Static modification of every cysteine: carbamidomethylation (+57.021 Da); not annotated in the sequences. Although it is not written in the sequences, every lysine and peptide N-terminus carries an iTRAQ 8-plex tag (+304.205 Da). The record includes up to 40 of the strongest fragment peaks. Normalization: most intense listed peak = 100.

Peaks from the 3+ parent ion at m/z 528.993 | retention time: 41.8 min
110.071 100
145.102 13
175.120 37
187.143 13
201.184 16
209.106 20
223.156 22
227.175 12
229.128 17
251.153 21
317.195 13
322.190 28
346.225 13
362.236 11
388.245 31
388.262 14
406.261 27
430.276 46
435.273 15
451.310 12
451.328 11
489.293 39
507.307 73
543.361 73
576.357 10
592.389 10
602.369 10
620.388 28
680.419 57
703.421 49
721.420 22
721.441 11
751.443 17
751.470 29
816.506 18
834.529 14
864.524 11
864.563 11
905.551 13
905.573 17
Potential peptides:
1. TTITLAHLLAAR (confident)
Elemental formula: C64[13C]7H125N20[15N]O19
Monoisotopic mass: 1583.9666 Da
Bond coverage: 10 of 11
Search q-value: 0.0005
Source protein: Family with sequence similarity 98 member B (FAM98B, A0ABI7YTI6)
Protein's organism: Felis catus
Precursor neutral mass: 1583.957 Da
Fragment annotation: 110.07 = imm. H, 175.12 = y1, 227.18 = int LL, 229.13 = y2-NH3, 317.20 = y3, 322.19 = int LAH, 406.26 = b1, 430.28 = y4, 435.27 = int LAHL, 489.29 = b2-H2O, 507.31 = b2, 543.36 = y5, 592.39 = a3, 620.39 = b3, 680.42 = y6, 703.42 = b4-H2O, 721.44 = b4, 751.47 = y7, 816.51 = b5-H2O, 834.53 = b5, 905.55 = b6

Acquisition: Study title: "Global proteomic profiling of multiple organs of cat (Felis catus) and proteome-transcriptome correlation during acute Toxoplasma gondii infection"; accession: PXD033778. Species of origin: Felis catus. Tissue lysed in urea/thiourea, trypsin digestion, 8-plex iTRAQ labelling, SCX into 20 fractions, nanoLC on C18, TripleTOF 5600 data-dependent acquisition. Conditions of this sample: time: 7 days post-infection. Cleaved with trypsin. Acquisition was done on TripleTOF 5600.